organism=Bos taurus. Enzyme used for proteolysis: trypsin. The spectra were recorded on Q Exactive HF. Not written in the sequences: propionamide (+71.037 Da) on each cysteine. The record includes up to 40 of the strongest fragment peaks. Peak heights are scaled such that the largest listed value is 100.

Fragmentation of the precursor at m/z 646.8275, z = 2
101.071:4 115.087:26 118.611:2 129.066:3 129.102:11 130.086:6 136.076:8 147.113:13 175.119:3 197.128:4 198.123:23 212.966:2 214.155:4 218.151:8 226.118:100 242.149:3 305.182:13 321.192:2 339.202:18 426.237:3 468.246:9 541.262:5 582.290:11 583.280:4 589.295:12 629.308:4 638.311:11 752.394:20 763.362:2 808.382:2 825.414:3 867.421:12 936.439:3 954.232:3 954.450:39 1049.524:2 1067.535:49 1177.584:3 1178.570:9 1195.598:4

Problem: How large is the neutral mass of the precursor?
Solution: With 1.00728 as the proton mass, (m/z − 1.00728) × 2 = 1291.640 Da.

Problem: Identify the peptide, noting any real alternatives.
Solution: PQLSDGLNYSAK
Conf.: 0.99
Also possible: -

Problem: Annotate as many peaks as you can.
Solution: 101.071: immonium Q, 129.102: y1-18, 130.086: y1-17, 136.076: immonium Y, 147.113: y1, 198.123: a2, 214.155: int(QL-28), 218.151: y2, 226.118: b2, 242.149: int(QL), 305.182: y3, 321.192: b3-18, 339.202: b3, 426.237: b4, 468.246: y4, 541.262: b5, 582.290: y5, 589.295: y11-18^2, 638.311: precursor-17^2, 752.394: y7, 808.382: b8-17, 825.414: b8, 867.421: y8, 936.439: y9-18, 954.450: y9, 1049.524: y10-18, 1067.535: y10, 1177.584: y11-18, 1178.570: y11-17, 1195.598: y11